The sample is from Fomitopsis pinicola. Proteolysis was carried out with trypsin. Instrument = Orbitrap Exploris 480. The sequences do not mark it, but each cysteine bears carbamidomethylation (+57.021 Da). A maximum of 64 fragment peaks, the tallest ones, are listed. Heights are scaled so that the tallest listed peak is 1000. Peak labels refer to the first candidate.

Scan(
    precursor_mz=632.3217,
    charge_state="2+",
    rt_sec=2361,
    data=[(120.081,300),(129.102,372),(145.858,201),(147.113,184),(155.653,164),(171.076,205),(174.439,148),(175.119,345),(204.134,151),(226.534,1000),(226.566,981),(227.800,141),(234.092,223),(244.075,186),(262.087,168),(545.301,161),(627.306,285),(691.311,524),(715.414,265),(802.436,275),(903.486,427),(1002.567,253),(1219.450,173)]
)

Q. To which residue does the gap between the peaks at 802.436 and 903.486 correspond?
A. The gap amounts to 101.050; the matching residue is threonine (T) at residue mass 101.048.

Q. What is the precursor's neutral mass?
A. 1262.629 Da = 2 × (m/z − 1.00728).

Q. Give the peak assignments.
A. 175.119 is y1 +R, 545.301 is y4 +LQE, 715.414 is y6 +LG, 802.436 is y7 +S, 903.486 is y8 +T, 1002.567 is y9 +V, 262.087 is b2 +CT, 244.075 is b2-18, 234.092 is a2

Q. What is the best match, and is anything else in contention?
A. CTVTSLGLQER - 99%

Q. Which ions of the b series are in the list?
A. b2.